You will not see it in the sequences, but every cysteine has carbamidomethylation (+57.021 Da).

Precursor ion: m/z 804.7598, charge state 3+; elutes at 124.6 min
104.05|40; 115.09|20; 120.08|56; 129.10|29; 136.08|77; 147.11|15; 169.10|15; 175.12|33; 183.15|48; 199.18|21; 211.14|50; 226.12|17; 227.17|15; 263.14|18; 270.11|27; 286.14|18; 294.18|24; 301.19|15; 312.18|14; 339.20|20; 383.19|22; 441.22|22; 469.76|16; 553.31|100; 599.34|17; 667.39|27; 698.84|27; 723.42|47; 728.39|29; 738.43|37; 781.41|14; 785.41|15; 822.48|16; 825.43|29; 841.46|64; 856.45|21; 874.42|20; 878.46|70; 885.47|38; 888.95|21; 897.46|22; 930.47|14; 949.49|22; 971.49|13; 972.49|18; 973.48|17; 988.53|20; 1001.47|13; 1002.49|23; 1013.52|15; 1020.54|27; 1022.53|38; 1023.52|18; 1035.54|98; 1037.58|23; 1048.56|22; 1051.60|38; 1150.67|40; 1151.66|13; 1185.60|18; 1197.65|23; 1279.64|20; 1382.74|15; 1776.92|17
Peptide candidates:
1. GDPLPAGVTSIVGDLAAPTYADLAK (90%)
Chemical formula: C108H174N26O36
Calculated monoisotopic mass: 2411.2584 Da
Mass error: -0.3 ppm
Cleavages seen: 7 of 24
Order taken from the database: G1-P3, P5-L15, T19-A24
Peak labels:
- imm(Y), 136.08
- y8, 878.46
- y1-H2O, 129.10
- b3, 270.11
- y10, 1020.54
- b4, 383.19
- y9, 949.49
- y1, 147.11
- y7, 781.41
Likely interfering peptide: LEKDEIIPIVPPVPNTSLTDYFALIEHR [z=4] - y1 175.12, y2 312.18, y3 441.22, y5 667.39, b6 728.39, y6 738.43, b7 841.46, y8 1048.56, b9 1051.60, b10 1150.67

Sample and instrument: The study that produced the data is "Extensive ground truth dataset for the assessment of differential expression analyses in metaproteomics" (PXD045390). Protease for the digest: trypsin. Fragmentation was carried out by HCD, with Orbitrap Exploris 480 as the instrument.